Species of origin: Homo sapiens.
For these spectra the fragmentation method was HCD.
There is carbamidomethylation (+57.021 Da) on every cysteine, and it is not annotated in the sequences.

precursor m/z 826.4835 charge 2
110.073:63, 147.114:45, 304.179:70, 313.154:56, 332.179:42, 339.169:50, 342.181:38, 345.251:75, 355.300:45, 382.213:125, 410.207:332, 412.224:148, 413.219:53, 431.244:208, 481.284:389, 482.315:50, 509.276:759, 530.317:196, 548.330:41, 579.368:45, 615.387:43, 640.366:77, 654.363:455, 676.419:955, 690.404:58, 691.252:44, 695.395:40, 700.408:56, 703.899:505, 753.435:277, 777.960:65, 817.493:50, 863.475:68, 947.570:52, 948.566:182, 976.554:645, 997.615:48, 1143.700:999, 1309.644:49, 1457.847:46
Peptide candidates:
  PPSGAVPVTGIPPHVVK, probability 0.99
PTMs: none
Theoretical neutral mass: 1650.9457 Da
Error: +4.1 ppm
Bonds covered: 13 of 16
Protein match: Ras GTPase-activating protein-binding protein 1 (G3BP1, Q13283)
Taxon: Homo sapiens
Peak assignments: 110.073 immonium H | 147.114 y1 | 313.154 int. PSGA | 339.169 b4 | 345.251 y3 | 382.213 a5 | 410.207 b5 | 412.224 int. PSGAV | 431.244 int. PPHV | 481.284 a6 | 482.315 y4 | 509.276 b6 | 530.317 int. PPHVV | 579.368 y5 | 654.363 b14^2 | 676.419 y6 | 703.899 b15^2 | 753.435 b16^2 | 777.960 y16^2 | 863.475 b10 | 947.570 y9 | 976.554 b11 | 1143.700 y11 | 1457.847 y15